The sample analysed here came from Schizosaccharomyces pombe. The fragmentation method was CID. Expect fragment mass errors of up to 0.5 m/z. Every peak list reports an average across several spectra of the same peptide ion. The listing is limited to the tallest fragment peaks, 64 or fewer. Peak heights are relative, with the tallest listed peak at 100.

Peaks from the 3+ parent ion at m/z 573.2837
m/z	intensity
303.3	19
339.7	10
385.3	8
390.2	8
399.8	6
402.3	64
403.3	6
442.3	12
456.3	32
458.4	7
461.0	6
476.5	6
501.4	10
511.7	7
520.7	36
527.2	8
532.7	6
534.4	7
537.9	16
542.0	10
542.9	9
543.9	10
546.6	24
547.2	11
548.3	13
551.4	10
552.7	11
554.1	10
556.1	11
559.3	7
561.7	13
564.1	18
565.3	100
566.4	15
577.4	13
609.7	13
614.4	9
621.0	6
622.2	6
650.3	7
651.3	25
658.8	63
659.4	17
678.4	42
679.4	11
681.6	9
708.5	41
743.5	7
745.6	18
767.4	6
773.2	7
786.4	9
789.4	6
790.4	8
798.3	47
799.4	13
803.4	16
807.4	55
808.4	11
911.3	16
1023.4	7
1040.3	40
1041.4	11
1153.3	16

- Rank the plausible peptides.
  NNM[Oxidation]FQFIEIYVQR
Probability correct: 99%

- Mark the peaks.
  565.3 is y4+, 402.3 is y3+, 658.8 is b10++, 807.4 is y6+, 798.3 is b6+, 678.4 is y5+, 708.5 is b11++, 1040.3 is b8+, 520.7 is b8++, 456.3 is b7++, 651.3 is b5+, 303.3 is y2+, 745.6 is y11++, 911.3 is b7+, 566.4 is y4+ iso1, 577.4 is b9++, 799.4 is b6+ iso1, 548.3 is y4-NH3+, 679.4 is y5+ iso1, 1041.4 is b8+ iso1, 547.2 is y4-H2O+, 808.4 is y6+ iso1, 339.7 is y5++, 790.4 is y6-NH3+, 385.3 is y3-NH3+, 1023.4 is b8-NH3+, 534.4 is y8++, 511.7 is b8-H2O++, 789.4 is y6-H2O+, 399.8 is b6++, 461.0 is y7++, 403.3 is y3+ iso1

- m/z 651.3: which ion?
  m/z 651.3: b5+, the first 5 residues (NNMFQ), charge 1+.

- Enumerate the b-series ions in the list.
  b5, b6, b7, b8, b9, b10 and b11.

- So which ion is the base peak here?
  At m/z 565.3: y4+, corresponding to the last 4 residues (YVQR), charge 1+.

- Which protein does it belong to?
  Probable clathrin heavy chain (chc1, Q10161), residues 791 to 803.